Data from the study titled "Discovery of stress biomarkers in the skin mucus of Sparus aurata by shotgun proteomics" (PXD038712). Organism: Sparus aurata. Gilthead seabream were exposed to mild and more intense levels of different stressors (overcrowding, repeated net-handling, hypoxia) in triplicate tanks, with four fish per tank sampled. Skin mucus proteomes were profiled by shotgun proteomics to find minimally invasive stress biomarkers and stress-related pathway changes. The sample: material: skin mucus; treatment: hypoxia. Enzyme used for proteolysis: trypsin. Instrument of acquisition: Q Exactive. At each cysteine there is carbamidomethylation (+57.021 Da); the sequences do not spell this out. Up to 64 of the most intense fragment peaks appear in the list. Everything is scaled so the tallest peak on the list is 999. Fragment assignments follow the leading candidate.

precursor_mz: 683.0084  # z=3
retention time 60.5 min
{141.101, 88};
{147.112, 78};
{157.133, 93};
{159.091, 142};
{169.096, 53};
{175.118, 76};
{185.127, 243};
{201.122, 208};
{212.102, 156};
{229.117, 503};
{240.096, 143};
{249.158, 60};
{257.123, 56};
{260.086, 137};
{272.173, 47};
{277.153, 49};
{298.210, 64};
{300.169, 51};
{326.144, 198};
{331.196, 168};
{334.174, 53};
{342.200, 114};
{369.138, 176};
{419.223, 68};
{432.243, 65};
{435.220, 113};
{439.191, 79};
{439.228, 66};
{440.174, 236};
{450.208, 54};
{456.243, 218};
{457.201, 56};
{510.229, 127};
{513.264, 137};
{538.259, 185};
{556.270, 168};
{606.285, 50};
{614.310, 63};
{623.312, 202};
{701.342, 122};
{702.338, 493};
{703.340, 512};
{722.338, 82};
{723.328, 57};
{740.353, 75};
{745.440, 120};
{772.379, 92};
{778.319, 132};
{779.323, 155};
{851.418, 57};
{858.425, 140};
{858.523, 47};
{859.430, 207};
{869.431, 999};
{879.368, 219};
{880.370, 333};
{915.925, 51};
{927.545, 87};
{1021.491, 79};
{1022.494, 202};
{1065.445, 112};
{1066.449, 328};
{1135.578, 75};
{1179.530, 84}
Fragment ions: y1 147.112, b2-NH3 240.096, b2 257.123, internal PNN 326.144, b3-NH3 369.138, y9 2+ 435.220, b4-H2O 439.191, internal PNNL 439.228, b4-NH3 440.174, y4 456.243, b4 457.201, internal PSPNN 510.229, y5 513.264, b5-H2O 538.259, b5 556.270, y6 614.310, internal PSPNNL 623.312, y7 701.342, b7-H2O 722.338, b7-NH3 723.328, b7 740.353, y8 772.379, y9-H2O 851.418, y9 869.431
Possible sequences:
1. QQEAVPSPNNLPASTGPPDK, 0.99
Formula: C87H139N25O32; Error: +0.8 ppm; Bonds covered: 11 of 19; Precursor neutral mass: 2046.003 Da; Stretches of unproven order: E3-A4, P6-S7, P8-L11, P17-D19